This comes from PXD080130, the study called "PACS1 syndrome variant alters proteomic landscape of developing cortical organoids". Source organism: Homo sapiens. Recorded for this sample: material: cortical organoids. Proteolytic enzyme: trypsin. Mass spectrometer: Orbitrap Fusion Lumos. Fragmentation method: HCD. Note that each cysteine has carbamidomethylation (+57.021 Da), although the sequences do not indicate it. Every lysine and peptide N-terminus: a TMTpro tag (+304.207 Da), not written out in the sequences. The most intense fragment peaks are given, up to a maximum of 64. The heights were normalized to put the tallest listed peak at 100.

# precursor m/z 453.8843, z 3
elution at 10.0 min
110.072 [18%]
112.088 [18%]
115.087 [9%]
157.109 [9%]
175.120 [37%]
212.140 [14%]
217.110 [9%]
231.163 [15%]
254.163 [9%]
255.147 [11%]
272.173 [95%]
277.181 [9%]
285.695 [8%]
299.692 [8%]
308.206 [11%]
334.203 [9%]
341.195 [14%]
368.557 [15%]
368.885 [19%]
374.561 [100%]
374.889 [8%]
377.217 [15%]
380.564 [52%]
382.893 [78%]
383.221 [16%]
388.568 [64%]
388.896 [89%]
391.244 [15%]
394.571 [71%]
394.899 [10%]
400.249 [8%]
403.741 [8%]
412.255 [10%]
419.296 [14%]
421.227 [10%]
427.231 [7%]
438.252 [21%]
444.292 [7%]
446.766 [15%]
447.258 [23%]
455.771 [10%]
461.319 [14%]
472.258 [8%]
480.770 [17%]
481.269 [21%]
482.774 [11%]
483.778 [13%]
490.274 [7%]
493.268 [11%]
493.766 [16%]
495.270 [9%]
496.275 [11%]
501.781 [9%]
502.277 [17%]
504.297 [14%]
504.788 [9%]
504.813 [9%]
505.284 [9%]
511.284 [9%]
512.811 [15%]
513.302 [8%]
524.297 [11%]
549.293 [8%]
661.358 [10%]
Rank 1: RHS(ph)RS(ph)PR
Probability: 99%
Also possible: n/a
Modifications: phosphorylation on S3 and phosphorylation on S5; Elemental formula: C43[13C]7H89N19[15N]2O19P2; Bonds covered: 4 of 6
Peak annotations: H immonium (110.07) | R-NH3 immonium (112.09) | y1-H2O (157.11) | y1 (175.12) | b1^2 (231.16) | y2-H2O (254.16) | y2-NH3 (255.15) | y2 (272.17) | b2^2 (299.69) | b3-H3PO4^2 (334.20) | y3-H3PO4 (341.20) | b4-H3PO4^2 (412.26) | precursor-H3PO4^3 (421.23) | b1 (461.32)